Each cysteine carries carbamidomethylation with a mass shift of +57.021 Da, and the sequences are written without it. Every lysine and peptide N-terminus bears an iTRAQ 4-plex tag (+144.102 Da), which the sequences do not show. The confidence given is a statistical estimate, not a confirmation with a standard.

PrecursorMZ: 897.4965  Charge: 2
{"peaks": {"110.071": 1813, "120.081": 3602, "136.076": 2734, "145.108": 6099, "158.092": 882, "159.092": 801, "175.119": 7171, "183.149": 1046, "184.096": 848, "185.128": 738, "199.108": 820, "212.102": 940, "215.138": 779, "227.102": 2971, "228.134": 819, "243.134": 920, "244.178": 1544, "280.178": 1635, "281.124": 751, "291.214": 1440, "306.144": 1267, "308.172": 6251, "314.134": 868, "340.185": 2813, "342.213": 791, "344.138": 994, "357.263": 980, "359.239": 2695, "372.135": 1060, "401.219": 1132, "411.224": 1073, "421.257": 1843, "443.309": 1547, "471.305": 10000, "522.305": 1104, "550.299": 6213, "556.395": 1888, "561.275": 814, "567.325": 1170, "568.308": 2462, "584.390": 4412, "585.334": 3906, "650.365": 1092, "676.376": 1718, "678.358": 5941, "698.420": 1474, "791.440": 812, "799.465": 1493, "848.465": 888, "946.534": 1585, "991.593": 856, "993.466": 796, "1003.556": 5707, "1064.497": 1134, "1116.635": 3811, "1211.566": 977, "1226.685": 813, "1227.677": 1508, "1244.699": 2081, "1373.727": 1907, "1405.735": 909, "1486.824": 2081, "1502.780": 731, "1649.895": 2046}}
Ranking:
- YLEQLGFTIPELAR [confident]
Modifications: only the fixed ones
Calculated mass: 1792.9845 Da
Mass error: -3.4 ppm
Intensity explained: 67%
Protein match: Dynein, axonemal, heavy chain 10 (Dnah10, D3YYQ8)
Protein's organism: Mus musculus
Identified fragments: 175.119 y1; 359.239 y3; 585.334 y5; 698.420 y6; 799.465 y7; 946.534 y8; 1003.556 y9; 1116.635 y10; 1244.699 y11; 1486.824 y13; 308.172 b1; 421.257 b2; 550.299 b3; 678.358 b4; 791.440 b5; 848.465 b6; 158.092 y1-NH3; 342.213 y3-NH3; 567.325 y5-H2O; 568.308 y5-NH3; 1226.685 y11-H2O; 1227.677 y11-NH3; 280.178 a1; 522.305 a3; 650.365 a4; 185.128 int. LA; 199.108 int. PE-CO; 215.138 int. TI; 227.102 int. PE; 243.134 int. LE; 306.144 int. GFT; 340.185 int. IPE; 411.224 int. PELA; 120.081 Imm-F; 136.076 Imm-Y; 145.108 tag ion

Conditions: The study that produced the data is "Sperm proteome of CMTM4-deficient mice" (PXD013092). Material from Mus musculus was analysed. The protein sample was treated with trypsin for digestion. The mass spectrometer used for acquisition was Q Exactive.